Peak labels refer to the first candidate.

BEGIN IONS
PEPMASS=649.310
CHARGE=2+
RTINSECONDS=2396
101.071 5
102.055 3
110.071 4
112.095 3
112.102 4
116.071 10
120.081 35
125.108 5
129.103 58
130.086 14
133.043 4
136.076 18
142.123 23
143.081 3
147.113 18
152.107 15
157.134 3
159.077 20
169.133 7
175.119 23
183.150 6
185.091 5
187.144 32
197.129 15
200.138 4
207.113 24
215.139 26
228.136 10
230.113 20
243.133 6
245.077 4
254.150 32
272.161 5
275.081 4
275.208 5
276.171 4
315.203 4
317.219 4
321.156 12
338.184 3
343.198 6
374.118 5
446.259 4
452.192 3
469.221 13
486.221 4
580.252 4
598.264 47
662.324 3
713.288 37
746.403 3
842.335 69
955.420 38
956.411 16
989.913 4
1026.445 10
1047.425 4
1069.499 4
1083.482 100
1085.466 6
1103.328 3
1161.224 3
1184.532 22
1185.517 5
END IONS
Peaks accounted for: 175.12 y1, 338.18 y2, 469.22 y3, 598.26 y4, 713.29 y5, 842.34 y6, 955.42 y7, 1026.45 y8, 1083.48 y9, 1184.53 y10, 215.14 b2, 272.16 b3, 343.20 b4, 321.16 y2-NH3, 452.19 y3-NH3, 580.25 y4-H2O, 197.13 b2-H2O, 254.15 b3-H2O, 187.14 a2, 315.20 a4, 159.08 int(TG), 230.11 int(TGA), 243.13 int(LE), 245.08 int(ED), 374.12 int(EDE), 102.06 imm E, 136.08 imm Y
Candidate: LTGALEDEMYR, 99%
PTMs: none; Monoisotopic mass: 1296.6020 Da; Cleavages seen: 10 of 10; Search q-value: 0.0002; Observed mass: 1296.605 Da; Order taken from the database: none

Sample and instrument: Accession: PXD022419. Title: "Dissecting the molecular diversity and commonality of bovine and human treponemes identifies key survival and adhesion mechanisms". The sample: organism: Treponema pedis; material: cell pellet. Digested with trypsin. MS/MS acquired on Q Exactive.